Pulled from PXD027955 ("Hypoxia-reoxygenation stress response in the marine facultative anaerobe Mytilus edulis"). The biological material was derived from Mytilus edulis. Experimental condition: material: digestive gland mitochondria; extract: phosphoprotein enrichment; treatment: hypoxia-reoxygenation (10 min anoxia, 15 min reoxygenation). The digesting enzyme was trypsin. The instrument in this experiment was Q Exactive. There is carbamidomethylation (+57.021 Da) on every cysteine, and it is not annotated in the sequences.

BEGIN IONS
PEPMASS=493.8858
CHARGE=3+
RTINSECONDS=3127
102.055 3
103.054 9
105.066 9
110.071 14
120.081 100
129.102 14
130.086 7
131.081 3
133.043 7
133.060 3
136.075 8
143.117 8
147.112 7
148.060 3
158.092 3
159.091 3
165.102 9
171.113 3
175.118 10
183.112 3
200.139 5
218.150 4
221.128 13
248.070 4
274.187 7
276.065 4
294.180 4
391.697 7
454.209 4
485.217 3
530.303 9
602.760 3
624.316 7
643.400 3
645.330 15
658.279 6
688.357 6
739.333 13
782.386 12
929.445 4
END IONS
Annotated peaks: 110.071 immonium H, 120.081 immonium F, 133.043 immonium C(cam), 158.092 y1-NH3, 175.118 y1, 248.070 internal DC-CO, 276.065 internal DC, 391.697 y6++, 530.303 y4, 602.760 y9++, 645.330 y5, 658.279 y10-NH3++, 782.386 y6
Hits:
1. FQDCFHDNIQR: 0.99
Chemical formula: C63H90N20O20S
Monoisotopic mass: 1478.6361 Da
Error: -0.4 ppm
Explained intensity: 54%
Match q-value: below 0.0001
Protein match: Insulin-like peptide receptor,Discoidin domain-containing receptor 2 (MEDL_51160, A0A8S3TYT1)
Organism: Mytilus edulis
Measured neutral mass: 1478.636 Da